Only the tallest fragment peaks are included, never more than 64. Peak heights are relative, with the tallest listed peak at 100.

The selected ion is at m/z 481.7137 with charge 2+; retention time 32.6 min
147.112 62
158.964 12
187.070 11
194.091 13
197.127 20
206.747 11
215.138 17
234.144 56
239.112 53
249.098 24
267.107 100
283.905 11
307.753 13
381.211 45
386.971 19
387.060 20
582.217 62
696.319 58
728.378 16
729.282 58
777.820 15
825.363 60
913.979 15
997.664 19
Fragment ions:
mz,ion
267.11,b2
582.22,b5
147.11,y1
825.36,y7
729.28,b6
696.32,y6
234.14,y2
239.11,a2
381.21,y3
249.10,b2-H2O
187.07,EG internal
Peptide call: HEGEEFSK (prob. 0.99)
Mods: none | Bond coverage: 5 of 7 | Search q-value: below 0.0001 | Source protein: CusA/CzcA family heavy metal efflux RND transporter (B9G79_08060, A0A1Z3N7U2) | Measured neutral mass: 961.413 Da | Stretches of unproven order: G3-E5

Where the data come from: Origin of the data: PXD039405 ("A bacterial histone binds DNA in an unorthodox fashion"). Conditions of this sample: organism: Bdellovibrio bacteriovorus; material: cells; extract: whole cell extract; method: Q Exactive, HCD, 120 min gradient. Protein cleavage by trypsin. Which fragmentation method? HCD.